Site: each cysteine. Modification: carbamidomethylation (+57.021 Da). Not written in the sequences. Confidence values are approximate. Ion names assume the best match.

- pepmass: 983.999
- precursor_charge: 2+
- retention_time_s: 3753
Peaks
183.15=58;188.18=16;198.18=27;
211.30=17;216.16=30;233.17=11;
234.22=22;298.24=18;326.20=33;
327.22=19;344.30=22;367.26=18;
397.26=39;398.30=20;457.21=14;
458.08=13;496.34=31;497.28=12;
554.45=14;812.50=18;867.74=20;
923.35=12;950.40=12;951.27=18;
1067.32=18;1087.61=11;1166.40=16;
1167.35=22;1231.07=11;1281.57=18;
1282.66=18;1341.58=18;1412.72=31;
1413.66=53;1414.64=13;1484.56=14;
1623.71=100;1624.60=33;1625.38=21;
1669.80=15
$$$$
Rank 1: unidentified
Measured neutral mass: 1965.983 Da

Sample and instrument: Species in the dataset: Homo sapiens and Human coronavirus OC43. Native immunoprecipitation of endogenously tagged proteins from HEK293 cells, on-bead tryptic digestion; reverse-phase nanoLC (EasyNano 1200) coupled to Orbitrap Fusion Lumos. Sample conditions: strain: HEK293; material: cells. Proteins were cut into peptides with trypsin. Acquisition: HCD on Orbitrap Fusion Lumos. Fragment masses are of low resolution, good to about 0.5 m/z.